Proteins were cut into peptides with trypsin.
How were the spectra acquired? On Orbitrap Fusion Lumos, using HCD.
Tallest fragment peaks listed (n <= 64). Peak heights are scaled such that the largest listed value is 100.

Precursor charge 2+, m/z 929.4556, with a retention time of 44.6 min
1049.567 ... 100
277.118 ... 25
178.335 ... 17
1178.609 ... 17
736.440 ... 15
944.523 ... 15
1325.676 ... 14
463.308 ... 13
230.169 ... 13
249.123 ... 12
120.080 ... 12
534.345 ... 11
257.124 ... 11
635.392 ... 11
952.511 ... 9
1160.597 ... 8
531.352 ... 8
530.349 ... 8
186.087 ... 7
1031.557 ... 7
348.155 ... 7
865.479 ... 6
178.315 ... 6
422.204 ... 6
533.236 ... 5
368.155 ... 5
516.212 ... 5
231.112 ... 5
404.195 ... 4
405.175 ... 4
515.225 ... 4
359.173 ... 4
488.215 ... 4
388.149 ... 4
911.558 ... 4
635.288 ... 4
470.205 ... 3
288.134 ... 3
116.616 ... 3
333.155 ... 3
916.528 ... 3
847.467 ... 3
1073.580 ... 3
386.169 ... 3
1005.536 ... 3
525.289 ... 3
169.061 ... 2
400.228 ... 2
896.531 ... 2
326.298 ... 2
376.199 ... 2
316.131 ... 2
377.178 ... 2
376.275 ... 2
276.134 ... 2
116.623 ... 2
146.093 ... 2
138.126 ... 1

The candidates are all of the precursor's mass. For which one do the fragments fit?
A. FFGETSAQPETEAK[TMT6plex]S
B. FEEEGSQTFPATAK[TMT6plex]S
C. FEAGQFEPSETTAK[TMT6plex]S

Selected: C, FEAGQFEPSETTAK[TMT6plex]S.

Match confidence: confident, 99%
Labelled peaks: {"F immonium": 120.080, "internal GQ": 186.087, "tag ion": 230.169, "a2": 249.123, "internal AGQ": 257.124, "internal QF": 276.134, "b2": 277.118, "internal GQF": 333.155, "b3": 348.155, "internal EAGQ": 386.169, "internal AGQF": 404.195, "b4": 405.175, "y2": 463.308, "b5-H2O": 515.225, "b5-NH3": 516.212, "y8(2+)": 525.289, "internal TAK[TMT6plex]": 530.349, "b5": 533.236, "y3": 534.345, "y4": 635.392, "y5": 736.440, "y6-H2O": 847.467, "y6": 865.479, "y7": 952.511, "y8-H2O": 1031.557, "y8": 1049.567, "y9-H2O": 1160.597, "y9": 1178.609, "y10": 1325.676}